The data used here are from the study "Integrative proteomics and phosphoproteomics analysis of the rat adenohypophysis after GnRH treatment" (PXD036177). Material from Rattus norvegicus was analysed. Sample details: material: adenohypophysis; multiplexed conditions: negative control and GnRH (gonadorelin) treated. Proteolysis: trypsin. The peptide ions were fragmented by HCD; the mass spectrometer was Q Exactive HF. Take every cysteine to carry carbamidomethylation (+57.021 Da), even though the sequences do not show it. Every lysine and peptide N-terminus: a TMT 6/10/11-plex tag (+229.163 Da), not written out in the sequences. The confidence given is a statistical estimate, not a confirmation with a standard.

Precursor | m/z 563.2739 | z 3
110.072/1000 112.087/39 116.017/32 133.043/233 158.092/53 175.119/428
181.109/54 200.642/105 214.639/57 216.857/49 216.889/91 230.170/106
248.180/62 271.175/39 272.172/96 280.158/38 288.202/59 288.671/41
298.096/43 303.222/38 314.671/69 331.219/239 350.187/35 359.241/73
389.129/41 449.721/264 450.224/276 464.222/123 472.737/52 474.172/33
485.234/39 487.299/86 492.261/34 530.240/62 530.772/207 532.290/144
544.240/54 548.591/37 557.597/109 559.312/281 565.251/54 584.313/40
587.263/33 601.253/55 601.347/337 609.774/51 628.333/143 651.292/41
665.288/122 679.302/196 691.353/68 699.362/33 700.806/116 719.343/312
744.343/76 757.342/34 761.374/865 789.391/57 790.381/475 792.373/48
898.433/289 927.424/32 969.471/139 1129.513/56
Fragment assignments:
110.072 imm. H
761.374 y6
790.381 b5
175.119 y1
601.347 y5
719.343 b4
898.433 y7
559.312 b3
450.224 y7(2+) 13C
449.721 y7(2+)
331.219 b1
133.043 imm. C(cam)
679.302 y11(2+)
969.471 y8
464.222 b6(2+)
665.288 b9(2+)
700.806 b10(2+)
557.597 precursor-NH3(3+)
230.170 intact tag
487.299 y4
744.343 y6-NH3
359.241 y3
288.202 y2
1129.513 y9
601.253 b8(2+)
544.240 b7(2+)
565.251 y9(2+)
158.092 y1-NH3
298.096 int HC
389.129 int PMC
584.313 y5-NH3
271.175 y2-NH3
112.087 imm. R-NH3
485.234 y8(2+)
303.222 a1
757.342 b11(2+)
Top hit: TPMCAHCNQAIR
Est. probability: 99%
Share of listed intensity explained: 79%
Cleavages seen: 10 of 11
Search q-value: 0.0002
Measured neutral mass: 1686.800 Da